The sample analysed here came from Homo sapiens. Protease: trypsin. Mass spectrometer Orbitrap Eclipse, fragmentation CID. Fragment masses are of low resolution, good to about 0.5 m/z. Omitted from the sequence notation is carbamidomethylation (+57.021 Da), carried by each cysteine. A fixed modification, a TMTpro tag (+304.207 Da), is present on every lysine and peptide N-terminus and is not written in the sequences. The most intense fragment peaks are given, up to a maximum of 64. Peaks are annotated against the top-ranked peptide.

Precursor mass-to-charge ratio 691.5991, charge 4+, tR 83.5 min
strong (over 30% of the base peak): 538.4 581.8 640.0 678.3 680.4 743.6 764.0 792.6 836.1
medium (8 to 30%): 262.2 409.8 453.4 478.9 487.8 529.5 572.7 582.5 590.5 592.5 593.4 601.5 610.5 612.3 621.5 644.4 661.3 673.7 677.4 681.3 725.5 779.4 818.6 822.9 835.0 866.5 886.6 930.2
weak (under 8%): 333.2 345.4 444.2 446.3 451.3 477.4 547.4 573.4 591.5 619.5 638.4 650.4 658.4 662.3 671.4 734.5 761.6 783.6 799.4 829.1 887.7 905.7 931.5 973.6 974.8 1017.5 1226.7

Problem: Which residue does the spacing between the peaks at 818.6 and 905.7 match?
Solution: The residue matching the gap of 87.1 is serine (S), residue mass 87.0.

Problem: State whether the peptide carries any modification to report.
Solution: Affirmative: oxidation on M22.

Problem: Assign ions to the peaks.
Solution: 792.6 y17++; 836.1 y18++; 640.0 y14++; 680.4 y6; 764.0 y16++; 743.6 b12++; 886.6 y19++; 590.5 b3; 262.2 y2; 453.4 b6++; 409.8 b5++; 779.4 y7; 582.5 y13-H2O++; 818.6 b5; 681.3 y6 13C; 930.2 y20++; 866.5 y8; 905.7 b6; 671.4 b4-H2O; 973.6 y21++; 446.3 y4; 333.2 y3

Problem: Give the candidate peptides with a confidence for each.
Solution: ATLVESSTSGFTPGGGGSSVSM[+15.9949]IASR
How sure: confident, 99%
Other possibilities: none